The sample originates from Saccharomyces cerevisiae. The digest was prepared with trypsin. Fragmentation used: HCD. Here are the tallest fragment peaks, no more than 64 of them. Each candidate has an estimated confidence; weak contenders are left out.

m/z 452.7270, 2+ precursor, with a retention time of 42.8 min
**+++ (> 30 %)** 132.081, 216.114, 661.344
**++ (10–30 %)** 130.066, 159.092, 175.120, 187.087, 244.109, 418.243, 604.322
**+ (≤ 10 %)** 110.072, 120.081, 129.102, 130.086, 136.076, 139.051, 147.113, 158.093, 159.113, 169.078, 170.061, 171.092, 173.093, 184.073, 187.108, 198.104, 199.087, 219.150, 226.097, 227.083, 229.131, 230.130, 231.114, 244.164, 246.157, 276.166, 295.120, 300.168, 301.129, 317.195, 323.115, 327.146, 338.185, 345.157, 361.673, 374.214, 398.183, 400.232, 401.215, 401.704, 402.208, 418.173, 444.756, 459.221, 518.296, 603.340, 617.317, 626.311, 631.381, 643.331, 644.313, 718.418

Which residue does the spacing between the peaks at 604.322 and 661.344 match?
The distance between the peaks is 57.022, which fits the residue mass of glycine (G), 57.021.

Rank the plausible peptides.
GWGWTAAR [almost certain, 99%]

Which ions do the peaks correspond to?
175.120 y1 +R, 246.157 y2 +A, 317.195 y3 +A, 418.243 y4 +T, 604.322 y5 +W, 661.344 y6 +G, 244.109 b2 +GW, 301.129 b3 +G, 158.093 y1-NH3, 229.131 y2-NH3, 300.168 y3-NH3, 400.232 y4-H2O, 401.215 y4-NH3, 643.331 y6-H2O, 644.313 y6-NH3, 226.097 b2-H2O, 216.114 a2, 173.093 TA internal, 327.146 GWT-H2O internal, 345.157 GWT internal, 159.092 immonium W